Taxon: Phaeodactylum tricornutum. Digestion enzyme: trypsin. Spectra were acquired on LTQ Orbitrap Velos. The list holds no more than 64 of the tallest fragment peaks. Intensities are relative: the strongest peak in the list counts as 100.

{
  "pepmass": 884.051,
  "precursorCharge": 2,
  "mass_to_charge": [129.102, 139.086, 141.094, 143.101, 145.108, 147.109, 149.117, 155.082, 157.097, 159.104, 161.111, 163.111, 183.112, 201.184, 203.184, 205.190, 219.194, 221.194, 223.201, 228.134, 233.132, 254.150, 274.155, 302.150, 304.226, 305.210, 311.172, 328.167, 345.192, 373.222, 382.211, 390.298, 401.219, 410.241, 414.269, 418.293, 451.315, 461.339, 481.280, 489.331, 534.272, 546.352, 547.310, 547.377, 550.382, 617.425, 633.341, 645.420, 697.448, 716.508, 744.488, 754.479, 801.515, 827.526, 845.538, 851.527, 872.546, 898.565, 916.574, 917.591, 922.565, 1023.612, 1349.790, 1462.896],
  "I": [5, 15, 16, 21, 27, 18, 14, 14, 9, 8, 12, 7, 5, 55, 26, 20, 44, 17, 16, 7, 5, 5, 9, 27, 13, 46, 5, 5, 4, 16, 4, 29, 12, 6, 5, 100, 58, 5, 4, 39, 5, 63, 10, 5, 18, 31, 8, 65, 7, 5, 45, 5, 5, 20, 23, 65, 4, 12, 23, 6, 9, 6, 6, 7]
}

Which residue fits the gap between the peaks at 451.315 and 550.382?
The residue mass of valine (V) is 99.068, which matches the gap of 99.067.

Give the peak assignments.
- y1 +K[+304.2054], 451.315
- y2 +V, 550.382
- y3 +F, 697.448
- y4 +G, 754.479
- y5 +P, 851.527
- y6 +A, 922.565
- y7 +T, 1023.612
- y11, 1349.790
- b1 +[+304.2054]-I, 418.293
- b2 +A, 489.331
- b3 +G, 546.352
- b4 +V, 645.420
- b5 +V, 744.488
- b6 +T, 845.538
- b7 +A, 916.574
- b6-H2O, 827.526
- b7-H2O, 898.565
- a1, 390.298
- a2, 461.339
- a4, 617.425
- int(GV-CO), 129.102
- int(PG), 155.082
- int(GV), 157.097
- int(AGV), 228.134
- int(PGF), 302.150
- int(PGFV), 401.219
- cleaved tag, 305.210

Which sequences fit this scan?
  [+304.2054]-IAGVVTAPGFVK[+304.2054] 0.99